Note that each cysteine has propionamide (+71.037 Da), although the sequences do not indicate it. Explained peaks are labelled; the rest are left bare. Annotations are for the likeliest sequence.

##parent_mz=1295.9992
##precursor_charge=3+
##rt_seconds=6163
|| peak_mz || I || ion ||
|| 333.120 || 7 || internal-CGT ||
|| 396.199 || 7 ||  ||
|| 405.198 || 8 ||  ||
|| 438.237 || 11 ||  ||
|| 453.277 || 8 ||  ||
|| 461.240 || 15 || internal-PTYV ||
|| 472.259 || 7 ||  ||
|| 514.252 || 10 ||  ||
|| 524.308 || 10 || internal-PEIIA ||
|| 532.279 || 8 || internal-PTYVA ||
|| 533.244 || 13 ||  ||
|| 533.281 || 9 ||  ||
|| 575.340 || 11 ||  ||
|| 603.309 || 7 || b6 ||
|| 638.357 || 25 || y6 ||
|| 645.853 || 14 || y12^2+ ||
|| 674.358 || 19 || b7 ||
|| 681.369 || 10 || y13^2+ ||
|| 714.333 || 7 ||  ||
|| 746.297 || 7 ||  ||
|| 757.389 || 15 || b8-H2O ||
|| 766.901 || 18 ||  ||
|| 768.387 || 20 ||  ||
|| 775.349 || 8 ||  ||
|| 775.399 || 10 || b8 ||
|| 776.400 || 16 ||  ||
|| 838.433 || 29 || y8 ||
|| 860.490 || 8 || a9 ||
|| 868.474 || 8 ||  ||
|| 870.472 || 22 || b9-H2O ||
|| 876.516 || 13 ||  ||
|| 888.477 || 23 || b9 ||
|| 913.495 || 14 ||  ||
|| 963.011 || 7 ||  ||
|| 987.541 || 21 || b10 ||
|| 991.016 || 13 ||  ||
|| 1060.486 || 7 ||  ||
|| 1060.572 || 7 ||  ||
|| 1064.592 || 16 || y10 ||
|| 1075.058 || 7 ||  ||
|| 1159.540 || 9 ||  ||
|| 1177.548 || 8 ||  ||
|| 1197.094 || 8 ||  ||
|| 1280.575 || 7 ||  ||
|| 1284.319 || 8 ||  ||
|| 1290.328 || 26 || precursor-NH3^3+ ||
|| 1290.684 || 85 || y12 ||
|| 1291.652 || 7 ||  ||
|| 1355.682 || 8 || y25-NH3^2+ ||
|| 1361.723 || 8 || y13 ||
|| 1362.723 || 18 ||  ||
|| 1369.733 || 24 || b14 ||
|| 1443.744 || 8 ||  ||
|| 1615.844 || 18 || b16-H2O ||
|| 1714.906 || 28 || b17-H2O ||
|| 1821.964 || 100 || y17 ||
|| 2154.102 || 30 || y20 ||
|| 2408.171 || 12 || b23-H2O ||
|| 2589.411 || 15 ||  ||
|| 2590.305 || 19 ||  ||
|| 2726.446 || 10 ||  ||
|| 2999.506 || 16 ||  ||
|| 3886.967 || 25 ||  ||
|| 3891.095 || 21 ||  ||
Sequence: LGDFGLATIVDGPLYTVCGTPTYVAPEIIAETGYGLK (prob. 90%)
PTMs: only the fixed ones; Calculated monoisotopic mass: 3884.9798 Da; Explained intensity: 59%; Cleavages seen: 13 of 36; From protein: Serine/threonine-protein kinase DCLK1 (DCLK1, O15075); Protein positions: 531-567; Taxon: Homo sapiens; Order taken from the database: L1-L6, D11-L14, Y15-V17, C18-T20, P21-V24, P26-E27, A30-E31, T32-K37

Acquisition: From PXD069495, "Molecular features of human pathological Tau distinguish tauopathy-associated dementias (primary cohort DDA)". The sample under study is from Homo sapiens. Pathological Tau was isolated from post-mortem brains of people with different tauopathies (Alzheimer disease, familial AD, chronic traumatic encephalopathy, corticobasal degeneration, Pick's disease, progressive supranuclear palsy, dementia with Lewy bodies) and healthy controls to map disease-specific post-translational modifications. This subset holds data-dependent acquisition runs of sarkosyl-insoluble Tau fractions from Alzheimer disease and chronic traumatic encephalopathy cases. Sample conditions: material: cerebral cortex; clinical group: chronic traumatic encephalopathy; extract: sarkosyl-insoluble fraction. The peptides result from digestion with trypsin. The instrument used was timsTOF Pro.